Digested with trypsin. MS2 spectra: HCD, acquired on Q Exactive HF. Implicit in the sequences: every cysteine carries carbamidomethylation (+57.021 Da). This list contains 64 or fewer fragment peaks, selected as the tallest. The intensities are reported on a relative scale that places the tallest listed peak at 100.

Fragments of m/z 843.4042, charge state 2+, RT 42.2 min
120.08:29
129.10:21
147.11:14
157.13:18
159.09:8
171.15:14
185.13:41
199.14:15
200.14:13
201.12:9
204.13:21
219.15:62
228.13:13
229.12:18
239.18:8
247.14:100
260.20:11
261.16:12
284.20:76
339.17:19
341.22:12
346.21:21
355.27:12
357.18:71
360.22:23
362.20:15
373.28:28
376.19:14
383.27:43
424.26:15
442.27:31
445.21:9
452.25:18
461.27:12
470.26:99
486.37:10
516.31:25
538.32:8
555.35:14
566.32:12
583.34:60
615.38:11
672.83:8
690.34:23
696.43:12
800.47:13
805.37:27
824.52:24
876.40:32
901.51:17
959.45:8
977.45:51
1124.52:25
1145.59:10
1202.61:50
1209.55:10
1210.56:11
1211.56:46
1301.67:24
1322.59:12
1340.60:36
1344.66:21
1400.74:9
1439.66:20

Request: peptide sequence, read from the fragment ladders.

The neutral mass of the precursor (m/z 843.4042, 2+) is 1684.794 Da.

y-ion ladder, read starting at the C-terminus, from H2O plus a proton (19.018):
y1 147.11: +128.09 = K
y2 261.16: +114.05 = N
y3 362.20: +101.04 = T
y4 461.27: +99.07 = V
y? 690.34: +229.07 = tentatively D + N, order unknown
y? 805.37: +115.03 = D
y? 876.40: +71.03 = A
y? 977.45: +101.05 = T
y? 1124.52: +147.07 = F
y? 1211.56: +87.04 = S
y? 1340.60: +129.04 = E
y? 1439.66: +99.06 = V
Step from the final y ion to the whole peptide (MH+): 246.14 = tentatively F + V, order unknown

The b-ion series, read from the N-terminus, with a start of 1.007 (one proton):
b2 247.14: +246.13 = tentatively F + V, order unknown
b3 346.21: +99.07 = V

That gives <246.13>VESFTAD<229.07>VTNK; these steps do not settle the rest.

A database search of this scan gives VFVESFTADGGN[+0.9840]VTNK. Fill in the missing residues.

Gap 246.13 -> VF (246.137)
Gap 229.07 -> GGN[+0.9840] (229.070)
Total: 1684.794 Da calculated, 1684.794 Da from the precursor.

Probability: 0.95
What each peak is: F immonium 120.08, y_1-H2O 129.10, y_1 147.11, a_2 219.15, b_2 247.14, y_2 261.16, b_3 346.21, y_3 362.20, internal-FVE 376.19, y_4 461.27, y_7 690.34, y_8 805.37, y_9 876.40, y_10-H2O 959.45, y_10 977.45, y_11 1124.52, y_12 1211.56, y_13-H2O 1322.59, y_13 1340.60, y_14 1439.66